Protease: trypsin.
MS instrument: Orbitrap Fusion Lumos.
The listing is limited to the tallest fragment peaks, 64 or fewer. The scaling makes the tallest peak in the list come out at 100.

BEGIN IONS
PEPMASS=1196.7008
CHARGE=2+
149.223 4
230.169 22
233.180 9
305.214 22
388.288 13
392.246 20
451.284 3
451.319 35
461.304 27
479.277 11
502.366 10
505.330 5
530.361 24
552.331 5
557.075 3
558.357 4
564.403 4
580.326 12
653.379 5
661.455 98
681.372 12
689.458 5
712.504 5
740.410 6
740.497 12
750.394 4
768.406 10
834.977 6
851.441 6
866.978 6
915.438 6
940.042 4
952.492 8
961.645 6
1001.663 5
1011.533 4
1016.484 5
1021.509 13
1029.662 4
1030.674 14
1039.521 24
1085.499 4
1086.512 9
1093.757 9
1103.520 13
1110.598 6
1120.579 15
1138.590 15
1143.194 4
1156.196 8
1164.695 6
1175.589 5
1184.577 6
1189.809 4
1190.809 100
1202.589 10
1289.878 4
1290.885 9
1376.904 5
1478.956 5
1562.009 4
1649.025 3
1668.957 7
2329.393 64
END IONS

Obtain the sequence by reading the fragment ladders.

Precursor: m/z 1196.7008; charge: 2+; neutral mass: 2391.387 Da.

The y-ion series, read from the C-terminus, with a start of 19.018 (water plus a proton):
y1 451.319: +432.301 = K(+304.21)
y2 564.403: +113.084 = L/I
y3 661.455: +97.052 = P
y4 1093.757: +432.302 = K(+304.21)
y5 1190.809: +97.052 = P
y6 1289.878: +99.069 = V
y7 1376.904: +87.026 = S
MH+ exceeds the last y ion by 1015.49, corresponding to an unread stretch

Beginning at a proton (1.007), read the b ions from the N-terminus:
b1 392.246: +391.239 = S with the terminal +304.21
b2 479.277: +87.031 = S
b3 580.326: +101.049 = T
b4 681.372: +101.046 = T
b5 768.406: +87.034 = S
b6 915.438: +147.032 = M(+15.99)
b7 1016.484: +101.046 = T
b8 1103.520: +87.036 = S
b9 1202.589: +99.069 = V

[TMTpro]-SSTTSM[Oxidation]TSVPK[TMTpro]PLK[TMTpro] is the matched peptide, and its calculated mass is 2391.386 Da. These steps cannot tell L from I.

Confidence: confident, 99%
Ion assignments: 305.214 [intact tag], 392.246 [b1], 451.284 [a2], 451.319 [y1], 479.277 [b2], 502.366 [internal-PK[TMTpro]-CO], 530.361 [internal-PK[TMTpro]], 552.331 [a3], 564.403 [y2], 580.326 [b3], 653.379 [a4], 661.455 [y3], 681.372 [b4], 740.410 [a5], 740.497 [internal-PK[TMTpro]PL], 750.394 [b5-H2O], 768.406 [b5], 851.441 [b6-CH4SO], 915.438 [b6], 952.492 [b7-CH4SO], 1016.484 [b7], 1039.521 [b8-CH4SO], 1085.499 [b8-H2O], 1093.757 [y4], 1103.520 [b8], 1138.590 [b9-CH4SO], 1164.695 [precursor-CH4SO++], 1184.577 [b9-H2O], 1190.809 [y5], 1202.589 [b9], 1289.878 [y6], 1376.904 [y7]